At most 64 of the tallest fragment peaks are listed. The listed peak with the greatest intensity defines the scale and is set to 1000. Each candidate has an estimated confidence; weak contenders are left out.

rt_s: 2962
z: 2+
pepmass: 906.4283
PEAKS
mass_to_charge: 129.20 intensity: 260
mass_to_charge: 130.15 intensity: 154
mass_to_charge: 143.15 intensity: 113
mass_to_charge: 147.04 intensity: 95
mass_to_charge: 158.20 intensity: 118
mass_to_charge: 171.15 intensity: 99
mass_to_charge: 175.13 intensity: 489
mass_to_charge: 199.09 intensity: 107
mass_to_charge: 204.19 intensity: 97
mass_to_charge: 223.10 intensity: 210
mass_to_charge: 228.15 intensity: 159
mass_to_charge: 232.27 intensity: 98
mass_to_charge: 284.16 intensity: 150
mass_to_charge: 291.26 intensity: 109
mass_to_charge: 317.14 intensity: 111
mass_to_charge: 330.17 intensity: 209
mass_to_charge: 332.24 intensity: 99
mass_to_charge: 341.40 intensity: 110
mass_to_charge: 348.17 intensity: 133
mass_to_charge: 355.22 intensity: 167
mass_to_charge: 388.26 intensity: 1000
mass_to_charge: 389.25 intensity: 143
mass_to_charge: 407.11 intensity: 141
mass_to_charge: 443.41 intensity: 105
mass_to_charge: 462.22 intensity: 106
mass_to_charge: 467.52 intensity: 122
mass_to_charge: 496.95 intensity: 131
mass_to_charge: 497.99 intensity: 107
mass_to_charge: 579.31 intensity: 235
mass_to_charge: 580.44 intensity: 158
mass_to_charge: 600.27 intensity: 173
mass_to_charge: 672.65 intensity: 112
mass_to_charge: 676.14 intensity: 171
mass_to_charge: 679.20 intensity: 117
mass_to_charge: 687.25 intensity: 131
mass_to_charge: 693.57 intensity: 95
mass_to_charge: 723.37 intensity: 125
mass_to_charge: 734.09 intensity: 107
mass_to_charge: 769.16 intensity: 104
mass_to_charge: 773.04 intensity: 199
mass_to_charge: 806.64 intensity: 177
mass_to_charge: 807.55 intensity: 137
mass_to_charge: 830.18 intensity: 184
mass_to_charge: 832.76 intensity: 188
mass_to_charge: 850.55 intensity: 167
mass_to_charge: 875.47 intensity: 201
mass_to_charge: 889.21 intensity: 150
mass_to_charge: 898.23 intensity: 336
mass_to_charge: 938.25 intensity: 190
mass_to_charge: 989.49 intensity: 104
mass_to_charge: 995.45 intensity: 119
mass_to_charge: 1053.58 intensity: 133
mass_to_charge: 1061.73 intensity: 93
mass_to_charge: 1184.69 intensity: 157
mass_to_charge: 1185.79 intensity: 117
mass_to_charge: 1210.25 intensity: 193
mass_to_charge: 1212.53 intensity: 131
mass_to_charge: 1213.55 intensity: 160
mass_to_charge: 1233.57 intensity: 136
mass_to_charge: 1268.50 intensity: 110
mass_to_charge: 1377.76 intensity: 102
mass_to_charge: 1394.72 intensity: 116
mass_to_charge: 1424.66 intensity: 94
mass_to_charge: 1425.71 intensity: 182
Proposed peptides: {"SYRGDMINGFAPDAAAR": "secure"}
Calculated monoisotopic mass: 1810.8421 Da; Precursor error: -0.0 ppm; Matched intensity: 31%; Cleavages seen: 8 of 16; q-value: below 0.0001; Source protein: Phospho-2-dehydro-3-deoxyheptonate aldolase AroG (aroG, A0R033); Precursor neutral mass: 1810.842 Da; Residues whose order the peaks leave open: S1-R3, G4-D5, M6-I7, G9-A11, P12-D13
Peak assignments: y1 at 175.13; y3 at 317.14; y4 at 388.26; y6 at 600.27; y9 at 875.47; y10 at 989.49; y12 at 1233.57; b3 at 407.11; b5 at 579.31; b11 at 1212.53; b13 at 1424.66; y2-H2O at 228.15; a2 at 223.10

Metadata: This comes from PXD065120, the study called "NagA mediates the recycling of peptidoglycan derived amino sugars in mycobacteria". organism=Mycolicibacterium smegmatis. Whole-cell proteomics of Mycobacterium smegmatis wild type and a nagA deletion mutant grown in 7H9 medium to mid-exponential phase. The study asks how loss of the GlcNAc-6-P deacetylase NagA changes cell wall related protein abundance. Sample details: material: whole cells; medium: Middlebrook 7H9; time: mid-exponential phase (OD600 0.8); genotype: wild type. The digest was prepared with trypsin. Instrument used: Orbitrap Fusion. Expect fragment mass errors of up to 0.5 m/z.